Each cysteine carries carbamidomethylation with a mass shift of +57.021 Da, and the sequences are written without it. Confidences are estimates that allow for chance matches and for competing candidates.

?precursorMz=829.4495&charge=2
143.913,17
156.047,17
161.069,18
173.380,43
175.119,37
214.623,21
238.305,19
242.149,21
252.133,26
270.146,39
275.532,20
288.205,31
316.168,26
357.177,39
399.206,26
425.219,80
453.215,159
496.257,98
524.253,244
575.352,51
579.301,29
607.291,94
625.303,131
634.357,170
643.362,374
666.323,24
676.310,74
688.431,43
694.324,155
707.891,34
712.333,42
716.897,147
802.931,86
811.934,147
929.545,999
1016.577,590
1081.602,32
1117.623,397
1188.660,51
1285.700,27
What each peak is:
m/z 175.12: y(1) +R
m/z 288.21: y(2) +L
m/z 575.35: y(5) +SSL
m/z 688.43: y(6) +I
m/z 929.55: y(9) +PGS
m/z 1016.58: y(10) +S
m/z 1117.62: y(11) +T
m/z 1188.66: y(12) +A
m/z 1285.70: y(13) +P
m/z 643.36: y(13)++
m/z 716.90: y(14)++ +F
m/z 634.36: y(13)-H2O++
m/z 707.89: y(14)-H2O++
m/z 453.22: b(4)-NH3
m/z 524.25: b(5)-NH3
m/z 625.30: b(6)-NH3
m/z 712.33: b(7)-NH3
m/z 252.13: int(PAT-H2O)
m/z 270.15: int(PAT)
m/z 316.17: int(FPA)
m/z 357.18: int(PATS)
Interpretation: QPFPATSPGSISSLLR, 99%
Calculated mass: 1656.8835 Da
Precursor error: +0.6 ppm
From protein: Lipoprotein (FEAC_11280, A0A0D8FV87)
Residues: 111-126
Taxon: Ferrimicrobium acidiphilum
Measured neutral mass: 1656.884 Da

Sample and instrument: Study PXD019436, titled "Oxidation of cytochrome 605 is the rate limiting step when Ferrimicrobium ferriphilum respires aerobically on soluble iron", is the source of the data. Organism(s): Ferrimicrobium acidiphilum DSM 19497. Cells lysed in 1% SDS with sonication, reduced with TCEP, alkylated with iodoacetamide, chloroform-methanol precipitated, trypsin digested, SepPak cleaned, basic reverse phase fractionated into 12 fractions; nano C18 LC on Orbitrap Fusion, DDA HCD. Sample details: strain: DSM 19497; material: cells. Protein cleavage by trypsin. How were the spectra acquired? On Orbitrap Fusion, using HCD.